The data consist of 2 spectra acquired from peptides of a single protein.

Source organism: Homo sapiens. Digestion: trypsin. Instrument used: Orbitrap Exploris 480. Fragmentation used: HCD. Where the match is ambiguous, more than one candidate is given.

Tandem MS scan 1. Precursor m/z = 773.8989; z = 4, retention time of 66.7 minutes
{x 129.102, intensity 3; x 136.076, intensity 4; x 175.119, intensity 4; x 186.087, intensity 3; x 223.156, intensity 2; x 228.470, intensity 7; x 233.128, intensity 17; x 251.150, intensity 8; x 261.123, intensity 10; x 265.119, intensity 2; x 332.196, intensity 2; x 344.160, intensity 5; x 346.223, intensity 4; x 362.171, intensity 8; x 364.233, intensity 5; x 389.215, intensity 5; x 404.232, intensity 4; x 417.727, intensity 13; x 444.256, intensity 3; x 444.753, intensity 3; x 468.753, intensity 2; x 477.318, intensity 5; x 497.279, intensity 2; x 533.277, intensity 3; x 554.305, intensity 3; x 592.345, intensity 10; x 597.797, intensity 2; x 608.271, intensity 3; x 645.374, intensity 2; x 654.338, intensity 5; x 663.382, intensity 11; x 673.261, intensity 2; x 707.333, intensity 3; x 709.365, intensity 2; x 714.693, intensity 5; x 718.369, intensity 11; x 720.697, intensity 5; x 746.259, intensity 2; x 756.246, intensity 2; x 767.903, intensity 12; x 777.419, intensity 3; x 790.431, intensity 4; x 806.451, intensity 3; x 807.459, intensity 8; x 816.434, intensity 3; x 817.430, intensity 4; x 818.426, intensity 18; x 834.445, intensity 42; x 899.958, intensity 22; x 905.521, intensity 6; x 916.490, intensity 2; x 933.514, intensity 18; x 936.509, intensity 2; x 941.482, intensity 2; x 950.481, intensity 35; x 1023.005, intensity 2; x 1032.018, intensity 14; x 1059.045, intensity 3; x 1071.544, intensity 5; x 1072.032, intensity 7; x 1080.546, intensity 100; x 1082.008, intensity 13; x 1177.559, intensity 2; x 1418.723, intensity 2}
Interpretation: HLLIDANGVPYTYTVQLEEEPRGPPQR (confidence 99%)
Fragment ions:
| m/z | ion |
|---|---|
| 175.119 | y(1) |
| 497.279 | y(4) |
| 554.305 | y(5) |
| 807.459 | y(7) |
| 404.232 | y(7)(2+) |
| 936.509 | y(8) |
| 468.753 | y(8)(2+) |
| 533.277 | y(9)(2+) |
| 597.797 | y(10)(2+) |
| 654.338 | y(11)(2+) |
| 718.369 | y(12)(2+) |
| 767.903 | y(13)(2+) |
| 818.426 | y(14)(2+) |
| 899.958 | y(15)(2+) |
| 950.481 | y(16)(2+) |
| 1032.018 | y(17)(2+) |
| 1080.546 | y(18)(2+) |
| 720.697 | y(18)(3+) |
| 251.150 | b(2) |
| 364.233 | b(3) |
| 477.318 | b(4) |
| 592.345 | b(5) |
| 663.382 | b(6) |
| 332.196 | b(6)(2+) |
| 777.419 | b(7) |
| 389.215 | b(7)(2+) |
| 834.445 | b(8) |
| 417.727 | b(8)(2+) |
| 933.514 | b(9) |
| 790.431 | y(7)-NH3 |
| 1177.559 | y(10)-NH3 |
| 709.365 | y(12)-H2O(2+) |
| 1023.005 | y(17)-H2O(2+) |
| 1072.032 | y(18)-NH3(2+) |
| 346.223 | b(3)-H2O |
| 645.374 | b(6)-H2O |
| 816.434 | b(8)-H2O |
| 916.490 | b(9)-NH3 |
| 941.482 | b(17)-NH3(2+) |
| 223.156 | a(2) |
| 806.451 | a(8) |
| 905.521 | a(9) |
| 186.087 | internal AN |
| 233.128 | internal PY-CO |
| 261.123 | internal PY |
| 265.119 | internal YT |
| 344.160 | internal PYT-H2O |
| 362.171 | internal PYT |
| 136.076 | imm Y |

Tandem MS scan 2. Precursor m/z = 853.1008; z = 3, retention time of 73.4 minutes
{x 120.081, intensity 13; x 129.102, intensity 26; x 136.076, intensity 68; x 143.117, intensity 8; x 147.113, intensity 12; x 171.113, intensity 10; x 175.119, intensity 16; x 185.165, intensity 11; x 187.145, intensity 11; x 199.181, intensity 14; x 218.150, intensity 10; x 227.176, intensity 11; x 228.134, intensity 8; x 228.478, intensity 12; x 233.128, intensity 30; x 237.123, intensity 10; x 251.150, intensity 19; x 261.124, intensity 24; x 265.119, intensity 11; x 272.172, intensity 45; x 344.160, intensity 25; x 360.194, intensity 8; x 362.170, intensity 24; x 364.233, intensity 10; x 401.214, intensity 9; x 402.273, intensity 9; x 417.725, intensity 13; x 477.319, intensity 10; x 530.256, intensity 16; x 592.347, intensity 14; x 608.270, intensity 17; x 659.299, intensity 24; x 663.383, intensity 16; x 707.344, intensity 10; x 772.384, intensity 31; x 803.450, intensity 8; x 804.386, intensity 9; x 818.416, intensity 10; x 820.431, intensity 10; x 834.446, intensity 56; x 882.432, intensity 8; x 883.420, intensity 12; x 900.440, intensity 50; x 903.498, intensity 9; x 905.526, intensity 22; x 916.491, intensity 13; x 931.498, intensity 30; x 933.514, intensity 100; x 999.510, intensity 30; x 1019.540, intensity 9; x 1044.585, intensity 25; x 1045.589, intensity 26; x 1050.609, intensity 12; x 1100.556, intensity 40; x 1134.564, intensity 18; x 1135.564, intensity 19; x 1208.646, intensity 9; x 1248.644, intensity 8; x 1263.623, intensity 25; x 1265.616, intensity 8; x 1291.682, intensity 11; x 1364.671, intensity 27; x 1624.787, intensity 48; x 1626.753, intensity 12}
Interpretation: HLLIDANGVPYTYTVQLEEEPR (confidence 99%)
Fragment ions:
| m/z | ion |
|---|---|
| 175.119 | y(1) |
| 272.172 | y(2) |
| 401.214 | y(3) |
| 530.256 | y(4) |
| 659.299 | y(5) |
| 772.384 | y(6) |
| 900.440 | y(7) |
| 999.510 | y(8) |
| 1100.556 | y(9) |
| 1263.623 | y(10) |
| 1364.671 | y(11) |
| 1624.787 | y(13) |
| 251.150 | b(2) |
| 364.233 | b(3) |
| 477.319 | b(4) |
| 592.347 | b(5) |
| 663.383 | b(6) |
| 834.446 | b(8) |
| 417.725 | b(8)(2+) |
| 933.514 | b(9) |
| 882.432 | y(7)-H2O |
| 883.420 | y(7)-NH3 |
| 804.386 | y(13)-NH3(2+) |
| 916.491 | b(9)-NH3 |
| 820.431 | b(15)-H2O(2+) |
| 1134.564 | b(20)-H2O(2+) |
| 905.526 | a(9) |
| 199.181 | internal LL-CO |
| 227.176 | internal LL |
| 228.134 | internal VQ |
| 233.128 | internal PY-CO |
| 237.123 | internal YT-CO |
| 261.124 | internal PY |
| 265.119 | internal YT |
| 344.160 | internal PYT-H2O |
| 360.194 | internal VPY |
| 362.170 | internal PYT |
| 136.076 | imm Y |

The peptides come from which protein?
Zinc finger protein 580 (ZNF580, Q9UK33).

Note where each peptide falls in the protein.
HLLIDANGVPYTYTVQLEEEPR (53-74), HLLIDANGVPYTYTVQLEEEPRGPPQR (53-79).

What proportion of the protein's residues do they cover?
Covered: 27 of 172 residues = 16%.